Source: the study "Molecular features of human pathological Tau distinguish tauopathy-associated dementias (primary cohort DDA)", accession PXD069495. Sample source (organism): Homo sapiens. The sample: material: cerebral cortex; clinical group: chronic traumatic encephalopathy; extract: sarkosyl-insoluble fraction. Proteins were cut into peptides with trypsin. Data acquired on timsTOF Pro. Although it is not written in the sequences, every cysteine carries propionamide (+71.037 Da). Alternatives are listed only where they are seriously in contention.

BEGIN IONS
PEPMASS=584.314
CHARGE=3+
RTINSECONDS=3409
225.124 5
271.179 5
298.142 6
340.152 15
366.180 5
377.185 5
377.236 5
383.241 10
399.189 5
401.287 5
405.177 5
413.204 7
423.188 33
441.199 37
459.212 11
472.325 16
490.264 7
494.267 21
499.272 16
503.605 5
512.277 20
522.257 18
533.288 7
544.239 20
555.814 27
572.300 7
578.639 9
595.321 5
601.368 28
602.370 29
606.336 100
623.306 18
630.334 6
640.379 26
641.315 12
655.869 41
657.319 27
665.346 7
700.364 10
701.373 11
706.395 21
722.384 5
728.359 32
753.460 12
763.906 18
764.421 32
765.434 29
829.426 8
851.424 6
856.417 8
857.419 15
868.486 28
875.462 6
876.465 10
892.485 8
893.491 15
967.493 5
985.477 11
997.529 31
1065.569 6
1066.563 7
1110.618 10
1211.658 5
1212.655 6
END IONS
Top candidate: [-18.0106]-ELDTVTLEDIKEHVK
Assignment confidence: 0.75
Lower-ranked matches: other (confidence 0.25)
Identified fragments: 225.12 b2 | 340.15 b3 | 366.18 EHV internal | 377.24 y6++ | 383.24 y3 | 413.20 a4 | 423.19 b4-H2O | 441.20 b4 | 459.21 TLED internal | 490.26 y8-H2O++ | 494.27 y4-H2O | 499.27 y8++ | 512.28 y4 | 522.26 b5-H2O | 555.81 y9++ | 578.64 prec-NH3+++ | 606.34 y10++ | 623.31 b6-H2O | 640.38 y5 | 641.32 b6 | 655.87 y11++ | 706.40 y12++ | 753.46 y6 | 763.91 y13++ | 868.49 y7 | 997.53 y8 | 1110.62 y9 | 1211.66 y10 | 1212.66 y10 isotope